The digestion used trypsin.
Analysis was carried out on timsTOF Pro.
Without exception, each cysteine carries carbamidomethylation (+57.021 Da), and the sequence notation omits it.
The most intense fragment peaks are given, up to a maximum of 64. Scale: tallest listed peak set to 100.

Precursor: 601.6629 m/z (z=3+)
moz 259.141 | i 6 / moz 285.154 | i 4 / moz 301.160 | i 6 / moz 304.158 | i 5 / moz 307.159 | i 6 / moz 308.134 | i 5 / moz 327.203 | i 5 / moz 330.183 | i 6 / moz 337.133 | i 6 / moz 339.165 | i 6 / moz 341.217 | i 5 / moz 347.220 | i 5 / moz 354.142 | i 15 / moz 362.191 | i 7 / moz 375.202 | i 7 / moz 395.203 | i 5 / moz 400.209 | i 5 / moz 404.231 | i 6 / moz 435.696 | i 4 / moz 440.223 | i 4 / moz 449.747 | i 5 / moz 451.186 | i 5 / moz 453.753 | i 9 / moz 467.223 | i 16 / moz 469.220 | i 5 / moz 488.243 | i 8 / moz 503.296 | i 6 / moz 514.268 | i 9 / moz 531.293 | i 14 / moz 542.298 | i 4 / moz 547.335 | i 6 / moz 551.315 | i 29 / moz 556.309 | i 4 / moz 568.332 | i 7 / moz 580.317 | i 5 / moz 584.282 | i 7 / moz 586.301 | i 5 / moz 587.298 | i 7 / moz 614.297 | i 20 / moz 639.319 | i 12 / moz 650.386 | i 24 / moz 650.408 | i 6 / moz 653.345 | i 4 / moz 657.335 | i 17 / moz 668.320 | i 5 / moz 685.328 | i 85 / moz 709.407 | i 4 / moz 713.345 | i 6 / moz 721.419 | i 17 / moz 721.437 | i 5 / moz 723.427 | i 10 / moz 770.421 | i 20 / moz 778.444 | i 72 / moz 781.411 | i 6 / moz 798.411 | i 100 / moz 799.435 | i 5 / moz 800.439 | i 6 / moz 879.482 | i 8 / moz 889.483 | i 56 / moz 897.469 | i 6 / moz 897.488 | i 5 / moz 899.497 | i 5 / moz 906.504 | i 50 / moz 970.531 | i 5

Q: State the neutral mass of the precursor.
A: 1801.967 Da, found by subtracting 1.00728 from the m/z and multiplying the difference by 3.

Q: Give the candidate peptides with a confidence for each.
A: DHTLFALVQGAVGFVTK, very strong

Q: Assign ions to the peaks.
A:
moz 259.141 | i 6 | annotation none / moz 285.154 | i 4 | annotation internal-VQG / moz 301.160 | i 6 | annotation none / moz 304.158 | i 5 | annotation none / moz 307.159 | i 6 | annotation none / moz 308.134 | i 5 | annotation none / moz 327.203 | i 5 | annotation none / moz 330.183 | i 6 | annotation none / moz 337.133 | i 6 | annotation none / moz 339.165 | i 6 | annotation none / moz 341.217 | i 5 | annotation internal-LVQ / moz 347.220 | i 5 | annotation none / moz 354.142 | i 15 | annotation b3 / moz 362.191 | i 7 | annotation none / moz 375.202 | i 7 | annotation internal-AVGF / moz 395.203 | i 5 | annotation none / moz 400.209 | i 5 | annotation none / moz 404.231 | i 6 | annotation none / moz 435.696 | i 4 | annotation none / moz 440.223 | i 4 | annotation none / moz 449.747 | i 5 | annotation none / moz 451.186 | i 5 | annotation none / moz 453.753 | i 9 | annotation y9++ / moz 467.223 | i 16 | annotation b4 / moz 469.220 | i 5 | annotation none / moz 488.243 | i 8 | annotation none / moz 503.296 | i 6 | annotation y10++ / moz 514.268 | i 9 | annotation none / moz 531.293 | i 14 | annotation none / moz 542.298 | i 4 | annotation none / moz 547.335 | i 6 | annotation none / moz 551.315 | i 29 | annotation y5 / moz 556.309 | i 4 | annotation none / moz 568.332 | i 7 | annotation none / moz 580.317 | i 5 | annotation none / moz 584.282 | i 7 | annotation none / moz 586.301 | i 5 | annotation a5 / moz 587.298 | i 7 | annotation none / moz 614.297 | i 20 | annotation b5 / moz 639.319 | i 12 | annotation none / moz 650.386 | i 24 | annotation y6 / moz 650.408 | i 6 | annotation none / moz 653.345 | i 4 | annotation none / moz 657.335 | i 17 | annotation a6 / moz 668.320 | i 5 | annotation none / moz 685.328 | i 85 | annotation b6 / moz 709.407 | i 4 | annotation none / moz 713.345 | i 6 | annotation none / moz 721.419 | i 17 | annotation y7 / moz 721.437 | i 5 | annotation none / moz 723.427 | i 10 | annotation none / moz 770.421 | i 20 | annotation a7 / moz 778.444 | i 72 | annotation y8 / moz 781.411 | i 6 | annotation none / moz 798.411 | i 100 | annotation b7 / moz 799.435 | i 5 | annotation none / moz 800.439 | i 6 | annotation none / moz 879.482 | i 8 | annotation b8-H2O / moz 889.483 | i 56 | annotation y9-NH3 / moz 897.469 | i 6 | annotation none / moz 897.488 | i 5 | annotation b8 / moz 899.497 | i 5 | annotation none / moz 906.504 | i 50 | annotation y9 / moz 970.531 | i 5 | annotation none

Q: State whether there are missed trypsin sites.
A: None were missed.

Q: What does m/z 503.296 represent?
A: m/z: 503.296 | Ion: y10++ | Description: the last 10 residues (VQGAVGFVTK), charge 2+